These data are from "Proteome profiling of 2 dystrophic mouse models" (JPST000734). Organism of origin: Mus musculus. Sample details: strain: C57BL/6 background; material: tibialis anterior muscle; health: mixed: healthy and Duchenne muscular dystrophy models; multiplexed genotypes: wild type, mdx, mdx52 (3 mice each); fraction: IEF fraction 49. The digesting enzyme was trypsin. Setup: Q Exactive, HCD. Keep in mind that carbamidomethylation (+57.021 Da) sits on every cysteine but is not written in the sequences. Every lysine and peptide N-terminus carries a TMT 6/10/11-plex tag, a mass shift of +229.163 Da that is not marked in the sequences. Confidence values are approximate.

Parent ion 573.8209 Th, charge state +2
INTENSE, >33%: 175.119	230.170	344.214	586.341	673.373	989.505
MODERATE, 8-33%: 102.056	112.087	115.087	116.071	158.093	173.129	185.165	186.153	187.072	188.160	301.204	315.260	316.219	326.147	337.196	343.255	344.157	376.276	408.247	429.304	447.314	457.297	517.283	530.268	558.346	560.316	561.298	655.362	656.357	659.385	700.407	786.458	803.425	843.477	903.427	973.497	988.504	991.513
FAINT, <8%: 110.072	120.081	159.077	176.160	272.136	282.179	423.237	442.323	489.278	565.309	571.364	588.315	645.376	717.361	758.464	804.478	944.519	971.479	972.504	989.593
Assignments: 175.119: y1, 561.298: y5, 803.425: y7, 344.214: b1, 457.297: b2, 586.341: b3, 673.373: b4, 786.458: b5, 843.477: b6, 158.093: y1-NH3, 344.157: y3-NH3, 655.362: b4-H2O, 316.219: a1, 429.304: a2, 558.346: a3, 645.376: a4, 758.464: a5, 565.309: precursor-NH3^2, 159.077: internal-GE-CO, 187.072: internal-GE, 102.056: immonium E, 112.087: immonium R-NH3, 230.170: whole tag
Candidate: NLESLGER
Reliability: 0.99
Alternatives: none found
PTMs: only the fixed ones
Elemental formula: C45[13C]4H84N13[15N]O17
Calculated mass: 1145.6243 Da
Error: +2.5 ppm
Intensity explained: 55%
Cleavages seen: 7 of 7
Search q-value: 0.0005
Residues the ladder does not order: none